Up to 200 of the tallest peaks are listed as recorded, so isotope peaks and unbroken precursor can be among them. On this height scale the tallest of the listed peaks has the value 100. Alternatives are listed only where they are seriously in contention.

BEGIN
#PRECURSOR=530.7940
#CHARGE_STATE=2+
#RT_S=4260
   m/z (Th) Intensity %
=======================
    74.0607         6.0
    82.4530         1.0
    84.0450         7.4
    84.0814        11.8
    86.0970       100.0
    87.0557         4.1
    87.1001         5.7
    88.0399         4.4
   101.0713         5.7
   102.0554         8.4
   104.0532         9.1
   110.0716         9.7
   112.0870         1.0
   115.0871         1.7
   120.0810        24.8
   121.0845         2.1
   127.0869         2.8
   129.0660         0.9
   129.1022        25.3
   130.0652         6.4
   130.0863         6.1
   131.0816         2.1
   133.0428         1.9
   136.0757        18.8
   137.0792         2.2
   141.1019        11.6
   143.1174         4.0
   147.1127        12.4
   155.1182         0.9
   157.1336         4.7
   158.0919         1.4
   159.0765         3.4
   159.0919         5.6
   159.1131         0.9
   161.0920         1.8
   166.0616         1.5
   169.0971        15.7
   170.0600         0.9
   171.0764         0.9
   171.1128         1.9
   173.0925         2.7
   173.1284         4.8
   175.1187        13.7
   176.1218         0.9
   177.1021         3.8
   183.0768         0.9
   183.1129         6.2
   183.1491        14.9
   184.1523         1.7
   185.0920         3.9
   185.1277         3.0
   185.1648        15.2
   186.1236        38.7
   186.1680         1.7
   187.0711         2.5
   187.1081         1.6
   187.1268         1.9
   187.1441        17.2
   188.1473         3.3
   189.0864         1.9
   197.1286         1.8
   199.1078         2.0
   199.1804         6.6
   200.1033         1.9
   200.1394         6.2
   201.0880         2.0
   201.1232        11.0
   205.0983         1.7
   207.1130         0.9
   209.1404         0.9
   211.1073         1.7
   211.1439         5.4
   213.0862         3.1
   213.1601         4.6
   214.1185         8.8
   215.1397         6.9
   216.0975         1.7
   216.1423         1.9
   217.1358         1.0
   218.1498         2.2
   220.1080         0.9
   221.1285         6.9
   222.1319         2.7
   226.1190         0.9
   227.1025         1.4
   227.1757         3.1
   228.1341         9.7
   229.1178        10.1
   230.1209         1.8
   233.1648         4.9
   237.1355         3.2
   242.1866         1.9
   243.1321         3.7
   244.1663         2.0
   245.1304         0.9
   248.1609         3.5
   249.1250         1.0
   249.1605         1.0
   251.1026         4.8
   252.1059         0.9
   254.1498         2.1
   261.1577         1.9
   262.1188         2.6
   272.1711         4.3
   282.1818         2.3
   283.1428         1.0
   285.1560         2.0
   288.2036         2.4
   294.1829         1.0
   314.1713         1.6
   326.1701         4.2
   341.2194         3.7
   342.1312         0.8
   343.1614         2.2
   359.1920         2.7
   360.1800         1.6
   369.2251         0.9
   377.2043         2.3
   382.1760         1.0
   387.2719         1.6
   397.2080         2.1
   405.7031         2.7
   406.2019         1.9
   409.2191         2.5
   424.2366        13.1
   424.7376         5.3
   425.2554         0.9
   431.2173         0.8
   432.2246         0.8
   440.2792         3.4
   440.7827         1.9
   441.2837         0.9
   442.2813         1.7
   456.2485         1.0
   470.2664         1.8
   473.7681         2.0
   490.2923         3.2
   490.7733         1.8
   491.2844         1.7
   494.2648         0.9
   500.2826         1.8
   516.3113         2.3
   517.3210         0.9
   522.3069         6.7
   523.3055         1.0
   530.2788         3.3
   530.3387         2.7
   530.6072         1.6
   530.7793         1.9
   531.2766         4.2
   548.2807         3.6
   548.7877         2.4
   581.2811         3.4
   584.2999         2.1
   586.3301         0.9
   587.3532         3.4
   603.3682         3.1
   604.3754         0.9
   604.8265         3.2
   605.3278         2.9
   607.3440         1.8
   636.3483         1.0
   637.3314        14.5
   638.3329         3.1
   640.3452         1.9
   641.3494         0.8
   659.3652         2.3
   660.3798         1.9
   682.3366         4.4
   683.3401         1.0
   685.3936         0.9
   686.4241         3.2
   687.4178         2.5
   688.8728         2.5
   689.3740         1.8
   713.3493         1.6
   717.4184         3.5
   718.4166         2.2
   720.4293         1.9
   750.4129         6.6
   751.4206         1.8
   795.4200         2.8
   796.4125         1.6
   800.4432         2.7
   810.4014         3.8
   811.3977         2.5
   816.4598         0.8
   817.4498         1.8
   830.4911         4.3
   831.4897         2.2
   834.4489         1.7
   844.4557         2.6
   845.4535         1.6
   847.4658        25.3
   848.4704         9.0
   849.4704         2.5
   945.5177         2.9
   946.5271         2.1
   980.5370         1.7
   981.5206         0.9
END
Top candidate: NVPIDIFSR
Conf.: 0.99
Modifications: none | Theoretical neutral mass: 1059.5713 Da | Mass error: +2.0 ppm | Matched intensity: 34% | Backbone bonds with an ion: 7 of 8 | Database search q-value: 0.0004 | Protein's organism: Nasonia vitripennis | Precursor neutral mass: 1059.573 Da
Fragment ions: 86.10 -> immonium L/I, 186.12 -> a2, 847.47 -> y7, 120.08 -> immonium F, 637.33 -> y5, 175.12 -> y1, 424.24 -> y7++, 848.47 -> y7 isotope, 214.12 -> b2, 522.31 -> y4, 750.41 -> y6, 87.10 -> immonium L/I isotope, 424.74 -> y7++ isotope, 88.04 -> immonium D, 326.17 -> int PID, 87.06 -> a1, 638.33 -> y5 isotope, 409.22 -> y3, 121.08 -> immonium F isotope, 473.77 -> y8++, 751.42 -> y6 isotope, 158.09 -> y1-NH3, 523.31 -> y4 isotope, 112.09 -> immonium R-NH3, 176.12 -> y1 isotope
Further peaks fit a co-eluting peptide: DPELIEAFK [z=2] - 147.11 -> y1, 213.09 -> b2, 294.18 -> y2, 342.13 -> b3, 607.34 -> y5, 720.43 -> y6, 849.47 -> y7, 946.53 -> y8

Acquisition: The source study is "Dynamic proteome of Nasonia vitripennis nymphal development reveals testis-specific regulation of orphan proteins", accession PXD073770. The sample was taken from Nasonia vitripennis. Proteins were subjected to digestion with trypsin. The instrument used was Q Exactive HF.